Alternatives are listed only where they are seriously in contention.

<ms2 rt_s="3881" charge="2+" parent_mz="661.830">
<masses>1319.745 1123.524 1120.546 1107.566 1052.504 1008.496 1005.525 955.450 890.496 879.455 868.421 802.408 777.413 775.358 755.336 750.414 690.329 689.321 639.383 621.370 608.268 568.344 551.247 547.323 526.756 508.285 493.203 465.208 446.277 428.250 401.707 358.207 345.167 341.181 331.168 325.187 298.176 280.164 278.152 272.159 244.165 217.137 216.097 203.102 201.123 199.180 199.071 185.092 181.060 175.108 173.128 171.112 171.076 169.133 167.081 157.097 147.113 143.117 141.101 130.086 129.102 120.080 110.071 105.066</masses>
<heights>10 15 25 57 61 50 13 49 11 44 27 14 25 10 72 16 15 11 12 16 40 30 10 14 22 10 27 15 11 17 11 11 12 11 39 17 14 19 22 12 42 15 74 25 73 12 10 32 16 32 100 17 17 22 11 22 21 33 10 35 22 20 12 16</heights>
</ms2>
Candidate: TTDDLTETWLK
Est. probability: 0.90
Calculated monoisotopic mass: 1321.6402 Da; Bond coverage: 7 of 10; Neutral mass: 1321.645 Da; Order not fixed by the main ion series: T6-E7, W9-L10
Fragment matches: 129.102 (y1-H2O), 130.086 (y1-NH3), 147.113 (y1), 175.108 (a2), 185.092 (b2-H2O), 203.102 (b2), 446.277 (y3), 547.323 (y4), 777.413 (y6), 890.496 (y7), 1005.525 (y8), 1120.546 (y9)
Likely interfering peptide: SQVEEELFSVR, 2+, precursor 661.83. Ions: 216.097 (b2), 508.285 (y4), 621.370 (y5), 750.414 (y6), 879.455 (y7), 1008.496 (y8), 1107.566 (y9)

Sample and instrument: Enzymatic digestion was performed using trypsin. Instrument of acquisition: LTQ Orbitrap Velos.